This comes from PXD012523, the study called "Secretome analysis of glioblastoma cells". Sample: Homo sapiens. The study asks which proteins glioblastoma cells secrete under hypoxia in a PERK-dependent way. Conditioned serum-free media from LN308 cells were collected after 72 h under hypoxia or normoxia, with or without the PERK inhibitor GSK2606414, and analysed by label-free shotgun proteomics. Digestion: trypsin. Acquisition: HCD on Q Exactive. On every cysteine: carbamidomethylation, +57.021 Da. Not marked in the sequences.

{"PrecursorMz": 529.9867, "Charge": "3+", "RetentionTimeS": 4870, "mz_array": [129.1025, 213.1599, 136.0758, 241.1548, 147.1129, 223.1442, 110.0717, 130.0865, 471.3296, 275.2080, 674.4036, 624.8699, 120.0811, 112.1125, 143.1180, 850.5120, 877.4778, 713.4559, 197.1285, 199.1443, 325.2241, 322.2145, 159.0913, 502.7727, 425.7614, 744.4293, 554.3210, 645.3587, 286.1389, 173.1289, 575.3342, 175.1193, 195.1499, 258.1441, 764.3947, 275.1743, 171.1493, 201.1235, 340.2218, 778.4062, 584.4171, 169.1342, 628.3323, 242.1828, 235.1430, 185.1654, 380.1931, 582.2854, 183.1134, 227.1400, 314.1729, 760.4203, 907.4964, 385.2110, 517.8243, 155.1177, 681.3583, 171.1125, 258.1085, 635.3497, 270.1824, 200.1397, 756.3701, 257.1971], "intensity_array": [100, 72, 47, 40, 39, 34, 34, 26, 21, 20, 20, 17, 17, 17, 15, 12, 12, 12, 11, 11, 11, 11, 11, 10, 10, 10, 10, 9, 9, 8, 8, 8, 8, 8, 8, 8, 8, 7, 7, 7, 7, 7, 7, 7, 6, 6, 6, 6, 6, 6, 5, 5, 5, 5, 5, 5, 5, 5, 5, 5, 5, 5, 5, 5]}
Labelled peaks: 110.0717 [immonium H], 112.1125 [a1], 129.1025 [y1-H2O], 130.0865 [y1-NH3], 147.1129 [y1], 169.1342 [internal-PV-CO], 171.1493 [internal-VV-CO], 173.1289 [internal-TV-CO], 183.1134 [internal-TV-H2O], 197.1285 [internal-PV], 199.1443 [internal-VV], 201.1235 [internal-TV], 213.1599 [a2], 223.1442 [b2-H2O], 241.1548 [b2], 257.1971 [y2-H2O], 275.2080 [y2], 286.1389 [internal-VDA], 314.1729 [internal-VVD], 322.2145 [b3-H2O], 325.2241 [internal-PVK], 340.2218 [b3], 380.1931 [internal-LHE], 385.2110 [internal-VVDA], 425.7614 [y7++], 471.3296 [y4], 502.7727 [b9++], 517.8243 [y9++], 554.3210 [b5], 575.3342 [y10++], 584.4171 [y5], 624.8699 [y11++], 674.4036 [y12++], 713.4559 [y6], 850.5120 [y7]
Suggested sequence: [Delta:H(2)C(2)]-ITVVDALHEIPVKK
Match confidence: favoured, 80%
Close rivals: none in contention
Neutral mass: 1586.938 Da